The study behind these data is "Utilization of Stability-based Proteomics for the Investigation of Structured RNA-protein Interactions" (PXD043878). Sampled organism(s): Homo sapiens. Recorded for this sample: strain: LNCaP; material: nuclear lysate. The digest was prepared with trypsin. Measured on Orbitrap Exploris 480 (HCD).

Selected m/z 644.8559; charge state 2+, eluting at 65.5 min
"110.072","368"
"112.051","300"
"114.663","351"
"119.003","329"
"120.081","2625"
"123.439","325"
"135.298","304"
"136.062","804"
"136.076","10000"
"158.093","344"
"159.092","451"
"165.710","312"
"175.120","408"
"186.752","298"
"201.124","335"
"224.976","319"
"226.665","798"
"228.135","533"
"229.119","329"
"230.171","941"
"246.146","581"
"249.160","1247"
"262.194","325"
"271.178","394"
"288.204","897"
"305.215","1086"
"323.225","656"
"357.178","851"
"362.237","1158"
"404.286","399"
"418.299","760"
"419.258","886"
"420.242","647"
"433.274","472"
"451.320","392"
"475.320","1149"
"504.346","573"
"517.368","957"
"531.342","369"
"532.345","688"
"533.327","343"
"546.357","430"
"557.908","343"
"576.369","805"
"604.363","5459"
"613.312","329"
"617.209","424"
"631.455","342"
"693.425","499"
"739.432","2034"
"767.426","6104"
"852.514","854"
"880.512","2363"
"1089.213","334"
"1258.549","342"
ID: [TMTpro]-GLEYLYLN (98%)
Mods: a TMTpro tag on the N-terminus
Chemical formula: C55[13C]7H94N10[15N]2O17
Monoisotopic mass: 1287.7035 Da
Matched intensity: 58%
Protein's organism: Homo sapiens
Order not shown by the fragments: L7-N8
Annotated peaks: {"imm. Y": 136.08, "b4": 767.43, "b3": 604.36, "b5": 880.51, "a4": 739.43, "b1": 362.24, "b2": 475.32, "tag ion": 305.22, "a5": 852.51, "a3": 576.37, "y2": 246.15, "y2-H2O": 228.14, "y2-NH3": 229.12}